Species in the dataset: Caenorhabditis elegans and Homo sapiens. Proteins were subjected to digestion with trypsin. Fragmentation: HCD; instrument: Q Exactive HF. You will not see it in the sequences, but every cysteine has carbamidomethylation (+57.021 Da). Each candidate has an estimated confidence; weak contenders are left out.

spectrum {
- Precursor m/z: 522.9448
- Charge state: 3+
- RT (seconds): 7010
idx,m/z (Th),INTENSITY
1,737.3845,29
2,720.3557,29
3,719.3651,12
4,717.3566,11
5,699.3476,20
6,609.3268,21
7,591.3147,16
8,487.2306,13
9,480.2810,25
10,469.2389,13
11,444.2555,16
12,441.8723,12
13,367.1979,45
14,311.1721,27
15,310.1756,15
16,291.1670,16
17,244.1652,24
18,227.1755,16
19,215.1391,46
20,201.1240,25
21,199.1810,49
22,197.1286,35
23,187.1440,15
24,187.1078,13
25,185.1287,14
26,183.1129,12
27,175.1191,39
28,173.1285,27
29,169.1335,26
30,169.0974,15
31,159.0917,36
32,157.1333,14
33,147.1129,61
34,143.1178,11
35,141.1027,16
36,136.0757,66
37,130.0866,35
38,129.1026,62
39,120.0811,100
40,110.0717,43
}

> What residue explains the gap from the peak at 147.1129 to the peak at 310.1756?
The gap is 163.0627, which matches tyrosine (Y), residue mass 163.0633.

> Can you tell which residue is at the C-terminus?
K (lysine).

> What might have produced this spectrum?
APVNSFTIQEIGYK
Reliability: 99%

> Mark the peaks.
147.1129 = y1, 310.1756 = y2, 367.1979 = y3, 480.2810 = y4, 609.3268 = y5, 737.3845 = y6, 169.0974 = b2, 469.2389 = b5, 717.3566 = b7, 129.1026 = y1-18, 130.0866 = y1-17, 591.3147 = y5-18, 719.3651 = y6-18, 720.3557 = y6-17, 699.3476 = b7-18, 141.1027 = a2, 169.1335 = PV-28 internal, 187.1440 = TI-28 internal, 197.1286 = PV internal, 215.1391 = TI internal, 311.1721 = PVN internal, 120.0811 = Imm-F, 136.0757 = Imm-Y

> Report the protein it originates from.
Dystroglycan 1 (dgn-1, Q22629, Caenorhabditis elegans), residues 373 to 386.

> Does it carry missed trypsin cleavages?
No.

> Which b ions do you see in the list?
b2, b5 and b7.